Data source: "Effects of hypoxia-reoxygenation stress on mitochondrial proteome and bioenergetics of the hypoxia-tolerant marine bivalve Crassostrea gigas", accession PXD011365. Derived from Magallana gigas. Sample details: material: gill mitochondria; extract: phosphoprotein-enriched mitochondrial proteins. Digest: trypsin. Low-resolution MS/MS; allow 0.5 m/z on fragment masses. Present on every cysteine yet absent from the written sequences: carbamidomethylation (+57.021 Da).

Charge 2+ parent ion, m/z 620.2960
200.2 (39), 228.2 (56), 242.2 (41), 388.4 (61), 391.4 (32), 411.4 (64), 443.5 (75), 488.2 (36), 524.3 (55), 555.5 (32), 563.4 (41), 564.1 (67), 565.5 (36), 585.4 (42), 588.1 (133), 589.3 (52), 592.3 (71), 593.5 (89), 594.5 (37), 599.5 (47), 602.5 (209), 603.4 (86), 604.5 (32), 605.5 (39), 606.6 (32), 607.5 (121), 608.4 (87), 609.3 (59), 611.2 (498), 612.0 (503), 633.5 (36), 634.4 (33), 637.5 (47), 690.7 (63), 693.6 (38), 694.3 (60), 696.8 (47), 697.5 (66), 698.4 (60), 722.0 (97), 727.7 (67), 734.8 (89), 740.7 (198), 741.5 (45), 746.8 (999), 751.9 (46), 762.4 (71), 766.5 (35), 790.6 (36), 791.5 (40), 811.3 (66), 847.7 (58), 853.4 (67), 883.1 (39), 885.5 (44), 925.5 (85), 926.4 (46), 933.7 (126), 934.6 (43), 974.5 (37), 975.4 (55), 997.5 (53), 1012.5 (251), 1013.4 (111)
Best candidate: NLSYEELESR, 98%
Modified residues: none | Chemical formula: C52H82N14O21 | Theoretical neutral mass: 1238.5779 Da | Intensity explained: 22% | Bond coverage: 5 of 9 | Order not shown by the fragments: N1-L2, E6-L7, E8-R10
Explained peaks: [(611.2, "parent-H2O^2"), (1012.5, "y8"), (607.5, "b5"), (1013.4, "y8 iso1"), (925.5, "y7"), (762.4, "y6"), (228.2, "b2"), (926.4, "y7 iso1"), (200.2, "a2"), (633.5, "y5"), (391.4, "y3")]